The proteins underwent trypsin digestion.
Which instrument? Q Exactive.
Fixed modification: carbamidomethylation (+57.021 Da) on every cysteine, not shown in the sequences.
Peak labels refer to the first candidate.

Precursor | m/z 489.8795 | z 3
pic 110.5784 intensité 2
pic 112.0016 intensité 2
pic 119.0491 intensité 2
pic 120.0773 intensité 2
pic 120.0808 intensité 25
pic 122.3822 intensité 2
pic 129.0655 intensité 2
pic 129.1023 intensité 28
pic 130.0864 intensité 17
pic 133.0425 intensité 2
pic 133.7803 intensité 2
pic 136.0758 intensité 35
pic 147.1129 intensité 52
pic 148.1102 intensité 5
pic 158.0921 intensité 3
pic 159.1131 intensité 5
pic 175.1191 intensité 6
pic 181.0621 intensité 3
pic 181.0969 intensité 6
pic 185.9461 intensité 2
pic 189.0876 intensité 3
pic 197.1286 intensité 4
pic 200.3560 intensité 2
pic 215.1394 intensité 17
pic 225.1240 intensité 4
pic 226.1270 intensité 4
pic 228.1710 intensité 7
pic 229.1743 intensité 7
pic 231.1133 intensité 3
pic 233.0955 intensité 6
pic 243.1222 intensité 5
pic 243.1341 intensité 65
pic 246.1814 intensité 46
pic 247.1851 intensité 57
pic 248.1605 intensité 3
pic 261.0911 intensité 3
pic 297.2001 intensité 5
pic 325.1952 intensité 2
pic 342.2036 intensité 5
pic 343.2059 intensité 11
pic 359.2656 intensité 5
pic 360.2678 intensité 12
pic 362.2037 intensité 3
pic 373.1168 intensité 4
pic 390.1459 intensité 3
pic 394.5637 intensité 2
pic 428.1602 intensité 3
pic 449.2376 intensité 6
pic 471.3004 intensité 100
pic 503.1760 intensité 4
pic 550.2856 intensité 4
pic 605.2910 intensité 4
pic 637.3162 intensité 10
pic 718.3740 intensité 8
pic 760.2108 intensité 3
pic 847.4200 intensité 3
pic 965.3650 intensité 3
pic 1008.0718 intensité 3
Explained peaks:
147.1129  y1 +K
248.1605  y2 +T
362.2037  y3 +N
449.2376  y4 +S
225.1240  y4^2
550.2856  y5 +T
637.3162  y6 +S
390.1459  b3 +QCT
129.1023  y1-18
130.0864  y1-17
373.1168  b3-17
503.1760  b4-18
120.0808  imm F
133.0425  imm C(cam)
136.0758  imm Y
Possible peptides: {"QCTMFYSTSNTK": "near certain"}
Elemental formula: C61H94N16O22S2 | Mass error: -0.2 ppm | Intensity explained: 31% | Backbone bonds with an ion: 7 of 11 | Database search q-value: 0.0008